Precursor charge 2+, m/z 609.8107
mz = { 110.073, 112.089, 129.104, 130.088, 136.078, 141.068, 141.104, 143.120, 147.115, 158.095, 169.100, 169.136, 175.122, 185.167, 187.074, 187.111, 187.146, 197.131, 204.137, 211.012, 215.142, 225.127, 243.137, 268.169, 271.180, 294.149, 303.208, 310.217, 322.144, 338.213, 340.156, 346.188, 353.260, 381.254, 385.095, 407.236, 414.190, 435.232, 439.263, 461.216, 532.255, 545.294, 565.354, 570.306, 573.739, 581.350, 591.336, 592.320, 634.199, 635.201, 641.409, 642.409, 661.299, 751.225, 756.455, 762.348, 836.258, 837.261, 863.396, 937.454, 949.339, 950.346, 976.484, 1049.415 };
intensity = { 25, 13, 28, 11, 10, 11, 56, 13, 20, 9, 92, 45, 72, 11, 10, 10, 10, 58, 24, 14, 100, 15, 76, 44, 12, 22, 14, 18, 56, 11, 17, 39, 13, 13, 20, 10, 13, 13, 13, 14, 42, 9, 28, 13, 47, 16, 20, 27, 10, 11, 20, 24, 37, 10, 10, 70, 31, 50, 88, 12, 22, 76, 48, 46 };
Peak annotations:
* 175.12 = y1
* 346.19 = y3
* 461.22 = y4
* 532.26 = y5
* 661.30 = y6
* 762.35 = y7
* 863.40 = y8
* 976.48 = y9
* 243.14 = b2
* 158.10 = y1-NH3
* 322.14 = y6-H2O²⁺
* 225.13 = b2-H2O
* 338.21 = b3-H2O
* 439.26 = b4-H2O
* 215.14 = a2
* 112.09 = R-NH3 immonium
Peptide matches:
1) ELLTTEADGNR (99%)
Modifications: none; Chemical formula: C49H83N15O21; Mass error: +14.8 ppm; Bond coverage: 8 of 10; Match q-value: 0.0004; Source protein: CopY/TcrY family copper transport repressor (RAK27_05980, A0AAW9JX34); Residues: 57-67; Taxon: Carnobacterium maltaromaticum; Measured neutral mass: 1217.607 Da; Order not shown by the fragments: E1-L2, G9-N10

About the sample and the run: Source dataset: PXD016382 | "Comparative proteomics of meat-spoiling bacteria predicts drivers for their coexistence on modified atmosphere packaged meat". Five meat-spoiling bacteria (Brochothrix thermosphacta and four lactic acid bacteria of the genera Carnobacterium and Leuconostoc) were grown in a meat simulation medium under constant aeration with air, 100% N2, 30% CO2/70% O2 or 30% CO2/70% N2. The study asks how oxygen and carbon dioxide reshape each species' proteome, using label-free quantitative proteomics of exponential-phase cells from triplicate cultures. Sample conditions: material: bacterial cells; medium: meat simulation medium; time: exponential growth phase. Digestion protease: trypsin. Fragmentation was carried out by HCD, with Q Exactive HF-X as the instrument.